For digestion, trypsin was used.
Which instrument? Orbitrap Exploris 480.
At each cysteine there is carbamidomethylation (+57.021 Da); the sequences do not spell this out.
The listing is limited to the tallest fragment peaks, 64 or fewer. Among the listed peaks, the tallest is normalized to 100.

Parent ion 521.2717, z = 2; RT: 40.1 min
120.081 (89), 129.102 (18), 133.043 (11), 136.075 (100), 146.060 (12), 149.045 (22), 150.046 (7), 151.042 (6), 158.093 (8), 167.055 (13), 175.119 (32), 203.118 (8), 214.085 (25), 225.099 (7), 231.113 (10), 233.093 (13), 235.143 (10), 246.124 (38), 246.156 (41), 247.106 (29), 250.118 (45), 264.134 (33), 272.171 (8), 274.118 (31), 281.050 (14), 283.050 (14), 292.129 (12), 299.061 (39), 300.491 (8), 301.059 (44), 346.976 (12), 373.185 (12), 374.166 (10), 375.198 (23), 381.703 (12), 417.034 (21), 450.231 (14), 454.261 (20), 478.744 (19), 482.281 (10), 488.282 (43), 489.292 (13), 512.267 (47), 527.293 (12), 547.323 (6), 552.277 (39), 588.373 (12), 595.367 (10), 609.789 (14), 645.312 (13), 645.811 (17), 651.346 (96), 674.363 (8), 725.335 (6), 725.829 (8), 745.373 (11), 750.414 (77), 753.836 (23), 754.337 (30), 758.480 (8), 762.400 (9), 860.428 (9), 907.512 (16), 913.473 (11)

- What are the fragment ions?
  y1 = 175.119; y2 = 246.156; y3 = 375.198; y4 = 488.282; y5 = 651.346; y6 = 750.414; y7 = 913.473; b2 = 292.129; y1-NH3 = 158.093; b2-H2O = 274.118; b3-H2O = 373.185; a2 = 264.134; precursor-H2O 2+ = 512.267; Imm-Y = 136.075

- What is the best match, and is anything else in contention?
  QYVYLQ[Deamidated]AR (confidence 99%)

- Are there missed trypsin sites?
  It has none.